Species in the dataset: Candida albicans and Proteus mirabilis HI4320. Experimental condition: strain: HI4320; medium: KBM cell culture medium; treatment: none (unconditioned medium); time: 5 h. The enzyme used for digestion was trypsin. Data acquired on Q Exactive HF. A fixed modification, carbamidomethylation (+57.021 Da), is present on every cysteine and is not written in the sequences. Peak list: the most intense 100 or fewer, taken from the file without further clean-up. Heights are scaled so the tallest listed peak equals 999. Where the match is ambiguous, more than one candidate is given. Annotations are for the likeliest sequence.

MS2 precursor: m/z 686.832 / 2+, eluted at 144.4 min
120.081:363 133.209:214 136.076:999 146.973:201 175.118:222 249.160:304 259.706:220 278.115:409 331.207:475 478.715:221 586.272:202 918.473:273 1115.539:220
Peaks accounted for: y(1)+ = 175.118, y(3)+ = 331.207, b(2)+ = 278.115, y(8)-CH4SO+ = 918.473, Imm-F = 120.081, Imm-Y = 136.076
Best match: YNIEM[Oxidation]FLDGVR - 0.90
Modifications: oxidation on M5; Calculated mass: 1371.6493 Da; Bond coverage: 3 of 10; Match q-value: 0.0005; Protein: Dual-specificity RNA methyltransferase RlmN (rlmN, B4EZT6); Location: 261-271